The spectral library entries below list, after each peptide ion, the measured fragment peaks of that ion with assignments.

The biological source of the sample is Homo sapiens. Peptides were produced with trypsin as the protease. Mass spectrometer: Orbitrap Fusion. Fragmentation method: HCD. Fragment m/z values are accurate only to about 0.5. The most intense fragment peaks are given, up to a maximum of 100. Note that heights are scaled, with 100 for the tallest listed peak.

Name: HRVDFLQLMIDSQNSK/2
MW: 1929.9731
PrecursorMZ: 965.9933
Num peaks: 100
129.14 11 y1-H2O+
147.25 11 y1+
216.23 14 y2-H2O+
234.23 28 y2+
261.26 7
277.33 12 b2-NH3+
294.21 15 b2+
313.15 7
330.22 9 y3-H2O+
331.29 17 y3-NH3+
348.27 38 y3+
442.23 9
448.95 32
458.30 7 y4-H2O+
459.36 13 y4-NH3+
464.23 8
476.23 10 y4+
503.39 7
505.47 49 b8++
508.35 46 b4+
509.28 10 b4+ 13C
532.43 7
546.27 12 y5-NH3+
563.37 65 y5+
564.37 12 y5+ 13C
571.02 18 b9++
627.44 15 a5+
655.40 18 b5+
661.37 12 y6-NH3+
678.39 40 y6+
679.34 12 y6+ 13C
685.13 21 b11++
689.45 7
728.68 10 b12++
737.09 12
740.45 12 a6+
768.49 29 b6+
769.44 11 b6+ 13C
770.38 7
774.46 7 y7-NH3+
783.53 11
791.49 30 y7+
792.53 21
849.69 12 b14++
868.56 11 a7+
869.60 8
870.77 11
879.57 8 b7-NH3+
884.57 11
893.12 21 b15++
894.04 7
896.53 55 b7+
897.57 24
898.62 7
902.11 7
922.50 31 y8+
923.52 10 y8+ 13C
948.83 32
949.72 11
957.38 100 prec-H2O++
958.20 65
968.05 8
981.59 28
982.61 18
992.57 8 b8-NH3+
1009.64 49 b8+
1010.64 23 b8+ 13C
1035.54 21 y9+
1112.60 19
1113.69 12
1123.63 7 b9-NH3+
1140.61 64 b9+
1141.62 34 b9+ 13C
1142.54 9
1146.65 7 y10-NH3+
1163.65 9 y10+
1225.73 33
1226.67 23
1242.61 15
1253.75 45 b10+
1254.76 26 b10+ 13C
1255.68 7
1296.70 8
1351.73 7 b11-NH3+
1368.74 94 b11+
1369.75 58 b11+ 13C
1370.75 17
1405.72 11
1423.76 12 y12+
1424.80 9 y12+ 13C
1437.80 10 b12-H2O+
1438.81 7
1455.75 17 b12+
1456.86 9 b12+ 13C
1555.87 16 a13+
1556.85 13
1583.90 17 b13+
1584.83 17 b13+ 13C
1697.92 8 b14+
1699.01 8 b14+ 13C
How sure: firm